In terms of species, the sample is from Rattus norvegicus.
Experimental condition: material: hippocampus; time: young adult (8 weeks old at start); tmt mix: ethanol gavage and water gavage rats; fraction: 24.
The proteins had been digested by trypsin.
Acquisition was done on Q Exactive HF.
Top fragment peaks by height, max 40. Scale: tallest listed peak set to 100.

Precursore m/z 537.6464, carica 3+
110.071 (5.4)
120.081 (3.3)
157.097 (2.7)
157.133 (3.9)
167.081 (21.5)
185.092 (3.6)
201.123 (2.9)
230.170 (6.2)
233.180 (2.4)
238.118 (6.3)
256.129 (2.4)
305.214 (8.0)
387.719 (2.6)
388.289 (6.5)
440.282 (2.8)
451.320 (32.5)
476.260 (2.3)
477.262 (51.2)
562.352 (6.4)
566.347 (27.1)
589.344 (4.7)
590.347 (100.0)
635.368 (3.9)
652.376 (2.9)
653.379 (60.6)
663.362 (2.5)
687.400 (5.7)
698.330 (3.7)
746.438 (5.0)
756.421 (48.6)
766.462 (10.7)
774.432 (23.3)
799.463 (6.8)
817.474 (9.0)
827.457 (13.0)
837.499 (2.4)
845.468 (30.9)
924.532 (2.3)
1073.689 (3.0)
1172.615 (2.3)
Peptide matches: {"(+304.21)-GDLPSALSDK(+304.21)": 0.99}
Calculated mass: 1609.9172 Da; Mass error: +0.1 ppm; Bonds covered: 8 of 9; Measured neutral mass: 1609.917 Da
Explained peaks:
y1 +K(+304.21) 451.320
y2 +D 566.347
y3 +S 653.379
y4 +L 766.462
y5 +A 837.499
y6 +S 924.532
b2 +(+304.21)-GD 477.262
b3 +L 590.347
b4 +P 687.400
b5 +S 774.432
b6 +A 845.468
y3-H2O 635.368
b5-H2O 756.421
b6-H2O 827.457
a3 562.352
a5 746.438
a6 817.474
int(PS-CO) 157.097
int(PS-H2O) 167.081
int(PS) 185.092
int(LS) 201.123
int(PSA-H2O) 238.118
int(PSA) 256.129
whole tag 305.214